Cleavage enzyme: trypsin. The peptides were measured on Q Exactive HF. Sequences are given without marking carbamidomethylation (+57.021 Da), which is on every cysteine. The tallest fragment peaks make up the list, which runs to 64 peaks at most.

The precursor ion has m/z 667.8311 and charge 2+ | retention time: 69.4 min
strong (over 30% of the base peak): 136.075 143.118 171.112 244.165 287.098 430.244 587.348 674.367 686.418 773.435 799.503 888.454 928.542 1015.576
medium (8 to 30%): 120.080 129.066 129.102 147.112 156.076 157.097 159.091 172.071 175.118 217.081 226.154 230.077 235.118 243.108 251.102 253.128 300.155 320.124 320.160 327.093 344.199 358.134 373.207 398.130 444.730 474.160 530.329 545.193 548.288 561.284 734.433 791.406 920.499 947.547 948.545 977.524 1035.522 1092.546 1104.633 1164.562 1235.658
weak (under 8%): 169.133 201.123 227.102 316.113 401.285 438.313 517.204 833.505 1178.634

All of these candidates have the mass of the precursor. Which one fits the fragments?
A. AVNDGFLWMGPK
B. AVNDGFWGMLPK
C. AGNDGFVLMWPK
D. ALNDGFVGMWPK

The answer is C, AGNDGFVLMWPK.

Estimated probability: 99%
Fragment matches: 244.17 -> y2, 430.24 -> y3, 773.44 -> y6, 674.37 -> y5, 287.10 -> internal GND, 977.52 -> y8, 120.08 -> immonium F, 147.11 -> y1, 129.10 -> y1-H2O, 561.28 -> y4, 159.09 -> immonium W, 243.11 -> b3, 129.07 -> b2, 358.13 -> b4, 1092.55 -> y9, 344.20 -> internal VLM, 398.13 -> b5-NH3, 920.50 -> y7, 545.19 -> b6-NH3, 320.12 -> internal DGF, 226.15 -> y2-H2O